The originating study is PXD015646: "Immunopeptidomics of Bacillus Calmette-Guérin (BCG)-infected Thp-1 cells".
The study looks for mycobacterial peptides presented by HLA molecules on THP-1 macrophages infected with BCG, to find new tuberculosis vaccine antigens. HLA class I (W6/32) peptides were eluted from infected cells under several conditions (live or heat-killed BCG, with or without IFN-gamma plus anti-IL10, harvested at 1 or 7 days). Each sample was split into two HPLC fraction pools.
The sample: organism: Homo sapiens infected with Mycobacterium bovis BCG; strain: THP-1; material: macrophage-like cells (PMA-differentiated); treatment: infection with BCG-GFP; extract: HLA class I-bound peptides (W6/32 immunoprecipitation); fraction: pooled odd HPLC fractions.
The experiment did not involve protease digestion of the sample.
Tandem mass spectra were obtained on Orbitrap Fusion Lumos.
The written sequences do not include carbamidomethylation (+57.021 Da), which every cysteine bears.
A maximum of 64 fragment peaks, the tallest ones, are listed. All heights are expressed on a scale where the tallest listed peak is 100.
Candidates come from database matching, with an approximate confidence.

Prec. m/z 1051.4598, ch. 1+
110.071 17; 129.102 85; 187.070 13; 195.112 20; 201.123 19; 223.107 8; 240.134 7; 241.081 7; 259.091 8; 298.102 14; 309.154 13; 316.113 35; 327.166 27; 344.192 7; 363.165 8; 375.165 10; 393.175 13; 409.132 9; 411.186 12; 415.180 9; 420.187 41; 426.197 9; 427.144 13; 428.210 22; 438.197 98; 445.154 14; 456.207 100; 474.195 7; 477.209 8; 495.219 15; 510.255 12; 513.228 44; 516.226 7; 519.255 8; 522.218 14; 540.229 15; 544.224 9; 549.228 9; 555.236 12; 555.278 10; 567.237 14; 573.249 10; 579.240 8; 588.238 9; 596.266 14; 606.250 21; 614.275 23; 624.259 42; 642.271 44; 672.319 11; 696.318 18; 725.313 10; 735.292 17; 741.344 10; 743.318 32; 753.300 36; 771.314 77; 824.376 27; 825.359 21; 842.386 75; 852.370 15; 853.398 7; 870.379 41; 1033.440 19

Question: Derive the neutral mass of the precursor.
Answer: Computed: 1050.453 Da. Method: (m/z − 1.00728) × 1.

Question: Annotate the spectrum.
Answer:
853.398 y7+
327.166 b3+ +(-17.03)-QSK
456.207 b4+ +E
513.228 b5+ +G
642.271 b6+ +E
771.314 b7+ +E
870.379 b8+ +V
438.197 b4-H2O+
495.219 b5-H2O+
624.259 b6-H2O+
753.300 b7-H2O+
852.370 b8-H2O+
428.210 a4+
614.275 a6+
743.318 a7+
842.386 a8+
1033.440 precursor-H2O+
187.070 internal EG
241.081 internal EE-H2O
259.091 internal EE
298.102 internal EGE-H2O
316.113 internal EGE
415.180 internal GEEV
445.154 internal EGEE

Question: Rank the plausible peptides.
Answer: (-17.03)-QSKEGEEVY 99%

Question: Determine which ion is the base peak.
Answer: m/z 456.207 is identified as b4+, representing the first 4 residues (QSKE), charge 1+.

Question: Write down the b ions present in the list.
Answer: b3, b4, b5, b6, b7 and b8.